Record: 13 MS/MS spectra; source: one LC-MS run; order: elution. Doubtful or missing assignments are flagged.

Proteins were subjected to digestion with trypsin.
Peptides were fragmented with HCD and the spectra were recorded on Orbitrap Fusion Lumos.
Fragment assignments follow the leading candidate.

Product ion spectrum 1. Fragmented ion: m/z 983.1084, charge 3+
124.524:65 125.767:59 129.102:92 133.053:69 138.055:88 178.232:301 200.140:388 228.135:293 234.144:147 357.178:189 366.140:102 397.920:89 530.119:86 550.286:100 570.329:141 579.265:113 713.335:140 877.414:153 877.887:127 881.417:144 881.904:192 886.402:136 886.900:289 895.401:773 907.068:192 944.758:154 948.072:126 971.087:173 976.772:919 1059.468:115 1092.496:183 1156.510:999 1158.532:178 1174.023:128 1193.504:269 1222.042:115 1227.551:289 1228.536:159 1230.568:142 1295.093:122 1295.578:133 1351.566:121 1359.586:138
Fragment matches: 1156.510 = y9; 976.772 = parent-NH3^3; 895.401 = b15^2; 200.140 = a2; 228.135 = b2; 886.900 = b15-NH3^2; 1227.551 = y10; 1193.504 = b9; 357.178 = b3; 234.144 = y2; 1359.586 = y22^2; 886.402 = b15-H2O^2; 1059.468 = y8; 1222.042 = y20-NH3^2; 550.286 = y5; 129.102 = y1-H2O
Assignment: NLEENYC(cam)RNPNGEKAPWC(cam)YTTNSK at M+2 (probable)

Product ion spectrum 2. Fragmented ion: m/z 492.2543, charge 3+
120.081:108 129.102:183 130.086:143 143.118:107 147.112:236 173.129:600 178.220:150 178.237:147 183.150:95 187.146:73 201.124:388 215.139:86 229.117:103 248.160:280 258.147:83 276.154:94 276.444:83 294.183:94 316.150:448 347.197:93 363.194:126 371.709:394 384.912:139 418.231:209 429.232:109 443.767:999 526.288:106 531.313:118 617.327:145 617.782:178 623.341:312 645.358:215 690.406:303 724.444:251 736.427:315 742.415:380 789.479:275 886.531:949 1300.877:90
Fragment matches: 173.129 = a2; 316.150 = b3; 371.709 = y7^2; 201.124 = b2; 742.415 = y7; 147.112 = y1; 645.358 = y6; 418.231 = y4; 129.102 = y1-H2O; 130.086 = y1-NH3; 363.194 = y7-NH3^2; 531.313 = y5; 429.232 = b4; 276.154 = y2; 347.197 = y3; 258.147 = y2-H2O
Assignment: SLDLSTDPNLAAEK at M+1 (secure)

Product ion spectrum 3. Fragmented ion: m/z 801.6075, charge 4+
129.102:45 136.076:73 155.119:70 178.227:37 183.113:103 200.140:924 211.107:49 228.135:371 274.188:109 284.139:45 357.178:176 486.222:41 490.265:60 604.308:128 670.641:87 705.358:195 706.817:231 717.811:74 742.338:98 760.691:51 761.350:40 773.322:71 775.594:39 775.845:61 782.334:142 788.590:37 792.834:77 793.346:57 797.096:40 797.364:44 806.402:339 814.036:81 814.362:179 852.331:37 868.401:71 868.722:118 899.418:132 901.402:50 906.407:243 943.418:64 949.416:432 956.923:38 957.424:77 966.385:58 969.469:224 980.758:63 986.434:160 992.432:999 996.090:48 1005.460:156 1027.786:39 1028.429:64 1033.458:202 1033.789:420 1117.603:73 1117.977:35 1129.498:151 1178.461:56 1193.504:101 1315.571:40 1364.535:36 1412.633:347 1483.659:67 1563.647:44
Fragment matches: 992.432 = y24^3; 200.140 = a2; 949.416 = y23^3; 228.135 = b2; 1412.633 = y11; 806.402 = y7; 906.407 = y22^3; 706.817 = y11^2; 969.469 = y8; 705.358 = y6; 357.178 = b3; 1005.460 = y17^2; 1129.498 = y9; 899.418 = y15^2; 604.308 = y5; 274.188 = y2; 1193.504 = b9; 742.338 = y12^2; 670.641 = y17^3; 814.036 = y20^3; 957.424 = y16^2 M+1; 136.076 = imm Y; 1483.659 = y12; 490.265 = y4; 760.691 = y19^3; 211.107 = b2-NH3; 284.139 = int. PW; 486.222 = b4; 797.096 = parent-NH3^4; 1315.571 = y10; 956.923 = y16^2
Assignment: NLEENYC(cam)RNPN(deam)GEKAPWC(cam)YTTNSEVR at M+1 (probable)

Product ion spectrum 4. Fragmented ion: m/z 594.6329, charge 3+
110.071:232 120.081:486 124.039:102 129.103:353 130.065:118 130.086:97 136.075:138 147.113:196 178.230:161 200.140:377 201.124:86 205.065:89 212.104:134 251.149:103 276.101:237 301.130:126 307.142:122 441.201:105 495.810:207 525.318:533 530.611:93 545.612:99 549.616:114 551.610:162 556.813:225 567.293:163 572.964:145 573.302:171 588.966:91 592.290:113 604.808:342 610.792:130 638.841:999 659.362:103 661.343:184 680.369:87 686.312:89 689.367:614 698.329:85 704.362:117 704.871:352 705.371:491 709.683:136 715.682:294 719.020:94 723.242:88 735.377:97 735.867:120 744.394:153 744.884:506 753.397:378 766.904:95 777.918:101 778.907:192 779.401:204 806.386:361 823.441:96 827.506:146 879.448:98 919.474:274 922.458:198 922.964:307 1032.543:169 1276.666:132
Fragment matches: 638.841 = y10^2; 689.367 = y11^2; 744.884 = y12-NH3^2; 120.081 = imm F; 753.397 = y12^2; 806.386 = y6; 129.103 = y1-H2O; 919.474 = y7; 276.101 = b3; 147.113 = y1; 573.302 = parent-CH4SO^3 M+1; 1032.543 = y8; 551.610 = y13^3; 744.394 = y12-H2O^2; 572.964 = parent-CH4SO^3; 212.104 = b3-CH4SO; 1276.666 = y10; 307.142 = y2; 592.290 = y4; 130.086 = y1-NH3; 680.369 = y11-H2O^2
Assignment: AGM(ox)QTPFLIVDREC(cam)K at M+1 (secure)

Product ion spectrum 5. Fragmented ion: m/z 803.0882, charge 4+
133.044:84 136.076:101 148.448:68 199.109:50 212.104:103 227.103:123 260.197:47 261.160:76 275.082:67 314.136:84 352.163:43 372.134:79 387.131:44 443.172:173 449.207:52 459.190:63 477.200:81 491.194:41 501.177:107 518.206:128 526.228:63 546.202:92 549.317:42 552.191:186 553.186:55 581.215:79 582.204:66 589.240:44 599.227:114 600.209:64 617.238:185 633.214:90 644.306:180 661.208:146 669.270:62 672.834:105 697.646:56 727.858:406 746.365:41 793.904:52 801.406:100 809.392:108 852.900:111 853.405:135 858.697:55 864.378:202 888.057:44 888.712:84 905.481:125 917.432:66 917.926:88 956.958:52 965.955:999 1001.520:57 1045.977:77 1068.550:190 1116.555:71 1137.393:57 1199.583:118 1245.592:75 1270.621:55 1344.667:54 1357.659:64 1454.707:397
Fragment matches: 965.955 = y16^2; 727.858 = y12^2; 1454.707 = y12; 864.378 = y21^3; 1068.550 = y8; 617.238 = b6; 644.306 = y16^3; 443.172 = int. PNC(cam)A; 661.208 = int. PEC(cam)NC(cam); 853.405 = y14^2 M+1; 518.206 = a5; 905.481 = y7; 227.103 = int. PE; 1199.583 = y9; 599.227 = b6-H2O; 852.900 = y14^2; 809.392 = y13^2; 501.177 = int. PEC(cam)N; 212.104 = int. PN; 136.076 = imm Y; 546.202 = b5; 917.926 = y15^2 M+1; 133.044 = imm C(cam); 314.136 = int. PES; 477.200 = int. PESY; 372.134 = int. PNC(cam); 1045.977 = y17^2; 275.082 = int. NC(cam); 917.432 = y15^2; 1357.659 = y11; 600.209 = b6-NH3; 669.270 = int. PNC(cam)APE; 697.646 = y17^3; 1270.621 = y10; 956.958 = y16-H2O^2; 199.109 = int. PE-CO; 260.197 = y2; 888.057 = y22^3; 589.240 = a6
Assignment: SSPNC(cam)APEC(cam)NC(cam)PESYPSAMYC(cam)DELKLK at M+2 (probable); SSPNC(cam)APEC(cam)N(deam)C(cam)PESYPSAMYC(cam)DELKLK at M+1 (outside chance)
The 1 Da shift has two readings: isotope or deamidation.

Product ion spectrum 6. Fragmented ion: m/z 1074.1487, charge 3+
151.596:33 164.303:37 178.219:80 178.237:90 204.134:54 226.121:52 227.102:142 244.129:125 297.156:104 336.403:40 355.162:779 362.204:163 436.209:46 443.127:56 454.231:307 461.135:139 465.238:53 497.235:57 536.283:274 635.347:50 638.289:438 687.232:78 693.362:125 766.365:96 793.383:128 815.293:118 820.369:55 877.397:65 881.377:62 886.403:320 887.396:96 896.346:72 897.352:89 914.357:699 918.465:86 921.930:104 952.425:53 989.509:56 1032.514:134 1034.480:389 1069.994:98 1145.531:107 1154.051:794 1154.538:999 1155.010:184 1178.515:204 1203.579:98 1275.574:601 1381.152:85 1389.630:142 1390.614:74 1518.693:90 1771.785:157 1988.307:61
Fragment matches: 1154.051 = y23^2; 355.162 = int. PEQ; 914.357 = b8; 1275.574 = y12; 638.289 = y12^2; 1034.480 = y20^2; 886.403 = y17^2; 454.231 = int. PEQV; 536.283 = int. PAAPQA; 1178.515 = y11; 362.204 = y4; 1771.785 = y17; 227.102 = int. PE; 1389.630 = y13; 461.135 = b4; 815.293 = b7; 1145.531 = y23-NH3^2; 921.930 = y18^2; 297.156 = int. APQ; 1069.994 = y21^2; 1203.579 = y24^2; 766.365 = y7; 687.232 = b6; 896.346 = b8-H2O; 877.397 = y17-H2O^2; 881.377 = y8; 497.235 = int. PGVEN; 443.127 = b4-H2O; 204.134 = y2; 952.425 = y9; 226.121 = int. PQ
Assignment: C(pyrocam)SETPEQVPAAPQAPGVENPPEADC(cam)MIGTGK (favoured)

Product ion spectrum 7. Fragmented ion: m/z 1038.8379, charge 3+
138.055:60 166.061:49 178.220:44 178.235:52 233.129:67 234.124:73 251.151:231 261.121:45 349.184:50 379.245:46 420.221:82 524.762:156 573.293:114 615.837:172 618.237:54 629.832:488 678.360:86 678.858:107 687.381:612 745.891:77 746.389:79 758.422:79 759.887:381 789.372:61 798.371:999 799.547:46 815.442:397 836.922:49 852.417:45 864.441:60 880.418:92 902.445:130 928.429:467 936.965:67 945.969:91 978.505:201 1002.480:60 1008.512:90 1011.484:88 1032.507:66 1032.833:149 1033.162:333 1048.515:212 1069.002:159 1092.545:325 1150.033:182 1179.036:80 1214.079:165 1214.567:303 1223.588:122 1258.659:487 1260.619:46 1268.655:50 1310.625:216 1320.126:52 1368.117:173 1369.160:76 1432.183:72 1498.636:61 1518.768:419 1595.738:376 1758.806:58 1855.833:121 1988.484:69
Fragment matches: 798.371 = y16^2; 687.381 = y7; 629.832 = b10^2; 1258.659 = b10; 928.429 = y18^2; 1518.768 = b12; 815.442 = y9; 759.887 = b12^2; 1595.738 = y16; 1033.162 = parent-NH3^3 M+1; 1092.545 = y11; 251.151 = b2; 1310.625 = y13; 1048.515 = b8; 978.505 = y10; 1150.033 = b19^2; 1368.117 = y25^2; 1214.079 = b21^2; 524.762 = b8^2; 1032.833 = parent-NH3^3; 902.445 = b15^2; 1223.588 = y12; 1855.833 = y18; 573.293 = b9^2; 678.858 = b11^2 M+1; 945.969 = b16^2; 1011.484 = b17^2; 678.360 = b11^2; 420.221 = y4; 758.422 = y8; 1432.183 = y26^2; 936.965 = b16-H2O^2; 1032.507 = parent-H2O^3; 789.372 = y16-H2O^2; 1002.480 = b17-H2O^2; 1758.806 = y17; 618.237 = int. PGMSMN; 349.184 = y3; 836.922 = b14^2; 379.245 = b3
Assignment: IHKPHFC(cam)QPLPYPGMSMNYGAPGLASSR at M+1 (secure)

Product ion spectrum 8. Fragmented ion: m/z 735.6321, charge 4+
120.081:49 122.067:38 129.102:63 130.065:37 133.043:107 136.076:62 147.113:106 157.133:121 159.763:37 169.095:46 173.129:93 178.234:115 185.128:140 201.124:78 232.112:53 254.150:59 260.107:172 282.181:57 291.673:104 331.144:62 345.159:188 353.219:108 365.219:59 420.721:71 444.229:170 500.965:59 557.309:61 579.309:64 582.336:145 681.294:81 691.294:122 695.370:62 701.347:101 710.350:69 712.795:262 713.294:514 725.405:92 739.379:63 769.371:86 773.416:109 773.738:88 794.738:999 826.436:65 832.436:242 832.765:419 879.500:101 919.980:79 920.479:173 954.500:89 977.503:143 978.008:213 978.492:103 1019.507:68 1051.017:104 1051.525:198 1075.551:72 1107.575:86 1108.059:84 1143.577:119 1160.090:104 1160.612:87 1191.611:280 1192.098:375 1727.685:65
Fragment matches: 794.738 = y21^3; 832.765 = y22^3 M+1; 1191.611 = y21^2; 832.436 = y22^3; 978.008 = y17^2 M+1; 1051.525 = y18^2 M+1; 345.159 = b3; 920.479 = y16^2 M+1; 444.229 = b4; 977.503 = y17^2; 185.128 = b2; 157.133 = a2; 133.043 = imm C(cam); 147.113 = y1; 1051.017 = y18^2; 725.405 = b7; 954.500 = y8; 1107.575 = y19^2; 919.980 = y16^2; 129.102 = y1-H2O; 331.144 = int. AC(cam)V; 136.076 = imm Y; 557.309 = b5; 282.181 = int. LPA; 120.081 = imm F
Assignment: IAC(cam)VLPALM(ox)DGIQSHPHKPFYTIGEK at M+1 (probable)

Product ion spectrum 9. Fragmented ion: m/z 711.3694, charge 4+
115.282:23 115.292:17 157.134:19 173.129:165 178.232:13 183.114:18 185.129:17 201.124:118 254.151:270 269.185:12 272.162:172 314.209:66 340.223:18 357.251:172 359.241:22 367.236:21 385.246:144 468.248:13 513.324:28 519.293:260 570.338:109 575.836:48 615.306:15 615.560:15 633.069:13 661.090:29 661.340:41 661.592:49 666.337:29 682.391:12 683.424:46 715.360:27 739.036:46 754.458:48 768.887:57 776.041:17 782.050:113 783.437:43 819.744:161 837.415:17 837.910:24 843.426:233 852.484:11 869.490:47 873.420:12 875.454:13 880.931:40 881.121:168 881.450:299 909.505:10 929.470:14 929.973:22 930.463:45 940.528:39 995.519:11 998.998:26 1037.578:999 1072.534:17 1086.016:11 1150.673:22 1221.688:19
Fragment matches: 881.450 = y23^3 M+1; 843.426 = y22^3; 357.251 = a4; 881.121 = y23^3; 173.129 = a2; 819.744 = y21^3; 385.246 = b4; 201.124 = b2; 782.050 = y20^3; 314.209 = b3; 768.887 = y13^2; 661.592 = y23^4 M+2; 739.036 = y19^3; 930.463 = y16^2; 783.437 = y7; 661.340 = y23^4 M+1; 880.931 = y15^2; 661.090 = y23^4; 666.337 = y17^3; 715.360 = y18^3; 998.998 = y17^2; 837.910 = y14^2 M+1; 359.241 = y3; 367.236 = b4-H2O; 157.134 = int. LA-CO; 183.114 = b2-H2O; 185.129 = int. LA; 837.415 = y14^2; 1072.534 = y18^2; 682.391 = y6; 995.519 = y9
Assignment: SLLALEAFHVSHPC(cam)RQPDTPPELRA at M+1 (secure)

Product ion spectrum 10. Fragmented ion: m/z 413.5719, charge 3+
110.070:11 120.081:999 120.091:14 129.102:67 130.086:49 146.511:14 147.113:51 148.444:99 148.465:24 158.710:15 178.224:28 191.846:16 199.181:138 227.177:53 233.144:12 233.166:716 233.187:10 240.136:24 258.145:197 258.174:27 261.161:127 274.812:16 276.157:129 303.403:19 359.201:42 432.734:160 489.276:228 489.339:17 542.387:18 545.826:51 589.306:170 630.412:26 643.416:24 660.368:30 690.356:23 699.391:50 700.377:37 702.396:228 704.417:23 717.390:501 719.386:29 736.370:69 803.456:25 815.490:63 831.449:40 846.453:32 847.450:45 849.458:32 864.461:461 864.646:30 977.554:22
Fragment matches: 120.081 = imm F; 233.166 = a2; 717.390 = y6; 864.461 = y7; 489.276 = y8^2; 258.145 = y2-H2O; 432.734 = y7^2; 199.181 = int. LL-CO; 276.157 = y2; 261.161 = b2; 129.102 = y1-H2O; 227.177 = int. LL; 147.113 = y1; 545.826 = y9^2; 699.391 = y6-H2O; 130.086 = y1-NH3; 847.450 = y7-H2O M+1; 359.201 = y6^2; 846.453 = y7-H2O; 660.368 = y5; 977.554 = y8
Assignment: FLLFGLRDEK at M+1 (secure)

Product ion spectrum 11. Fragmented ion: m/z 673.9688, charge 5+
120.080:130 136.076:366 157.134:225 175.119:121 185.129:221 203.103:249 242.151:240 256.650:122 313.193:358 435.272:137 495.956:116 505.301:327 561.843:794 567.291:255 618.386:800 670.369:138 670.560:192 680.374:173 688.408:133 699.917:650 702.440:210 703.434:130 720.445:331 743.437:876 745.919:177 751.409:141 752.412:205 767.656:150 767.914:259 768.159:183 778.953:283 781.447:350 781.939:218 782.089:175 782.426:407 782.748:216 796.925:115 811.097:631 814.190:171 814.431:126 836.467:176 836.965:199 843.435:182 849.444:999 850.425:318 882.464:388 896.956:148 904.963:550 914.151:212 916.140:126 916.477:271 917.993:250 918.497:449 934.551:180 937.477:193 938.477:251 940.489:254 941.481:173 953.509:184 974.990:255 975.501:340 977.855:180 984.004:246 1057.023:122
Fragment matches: 849.444 = y23^3; 743.437 = y12^2; 618.386 = y10^2; 561.843 = y9^2; 699.917 = y11^2; 811.097 = y22^3; 904.963 = b18^2; 782.426 = y21^3 M+1; 882.464 = y24^3; 136.076 = imm Y; 313.193 = y5^2; 975.501 = b20-NH3^2; 720.445 = b7; 505.301 = y8^2; 778.953 = y13^2; 916.477 = y25^3 M+1; 974.990 = b20-H2O^2; 940.489 = b19^2; 984.004 = b20^2; 157.134 = a2; 185.129 = b2; 914.151 = b26^3; 702.440 = b7-H2O; 836.965 = y14^2 M+1; 934.551 = b9; 836.467 = y14^2; 782.089 = y21^3; 670.369 = parent-NH3^5; 435.272 = b4; 916.140 = y25^3; 256.650 = y4^2; 1057.023 = b21-NH3^2; 175.119 = y1; 495.956 = y12^3; 796.925 = b16^2
Assignment: IAIHALTVDSGTRAEGTDASYILIRDIHSLR at M+1 (secure)

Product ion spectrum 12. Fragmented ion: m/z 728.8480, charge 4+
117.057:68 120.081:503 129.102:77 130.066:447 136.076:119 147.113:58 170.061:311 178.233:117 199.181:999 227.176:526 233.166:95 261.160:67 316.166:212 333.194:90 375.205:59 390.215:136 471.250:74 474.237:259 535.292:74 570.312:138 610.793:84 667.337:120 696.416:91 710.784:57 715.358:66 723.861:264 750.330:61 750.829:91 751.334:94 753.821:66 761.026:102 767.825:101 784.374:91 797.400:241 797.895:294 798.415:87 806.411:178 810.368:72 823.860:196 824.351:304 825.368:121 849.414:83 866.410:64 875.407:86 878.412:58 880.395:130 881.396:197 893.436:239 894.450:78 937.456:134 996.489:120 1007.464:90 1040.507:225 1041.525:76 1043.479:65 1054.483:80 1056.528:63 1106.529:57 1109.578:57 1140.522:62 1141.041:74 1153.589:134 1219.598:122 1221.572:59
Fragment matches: no assignments
Assignment: no peptide assigned

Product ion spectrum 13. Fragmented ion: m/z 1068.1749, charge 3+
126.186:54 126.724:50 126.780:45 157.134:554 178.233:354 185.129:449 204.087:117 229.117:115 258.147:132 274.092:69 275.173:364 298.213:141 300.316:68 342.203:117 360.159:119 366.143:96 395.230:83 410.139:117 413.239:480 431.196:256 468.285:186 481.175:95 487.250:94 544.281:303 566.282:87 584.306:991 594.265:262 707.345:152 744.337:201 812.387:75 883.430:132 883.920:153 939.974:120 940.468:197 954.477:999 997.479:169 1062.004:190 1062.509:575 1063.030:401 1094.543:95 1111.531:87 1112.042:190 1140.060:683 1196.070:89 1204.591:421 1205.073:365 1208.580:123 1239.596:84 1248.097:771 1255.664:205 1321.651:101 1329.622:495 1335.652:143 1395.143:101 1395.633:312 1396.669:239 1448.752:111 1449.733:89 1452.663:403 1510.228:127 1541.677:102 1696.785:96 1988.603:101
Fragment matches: 954.477 = y8; 584.306 = y5; 1248.097 = y22^2; 1140.060 = y20^2; 1062.509 = y18^2 M+1; 157.134 = a2; 1329.622 = y23^2; 413.239 = b4; 185.129 = b2; 1452.663 = y25^2; 275.173 = y2; 544.281 = b5; 431.196 = int. LGEM; 744.337 = y6; 940.468 = y16^2 M+1; 1062.004 = y18^2; 1112.042 = y19^2 M+1; 997.479 = y17^2; 707.345 = b6; 1335.652 = y11; 298.213 = b3; 883.430 = y15^2; 258.147 = y2-NH3; 939.974 = y16^2; 360.159 = int. IDM; 342.203 = int. LID; 410.139 = int. DMY; 229.117 = int. ID; 1448.752 = y12; 1395.143 = y24^2; 487.250 = y4; 1196.070 = y21-NH3^2; 1111.531 = y19^2; 1239.596 = y22-NH3^2; 395.230 = b4-H2O
Assignment: ALIDMYSEGVEDLGEMIMHLPLC(cam)PPDQK at M+1 (secure)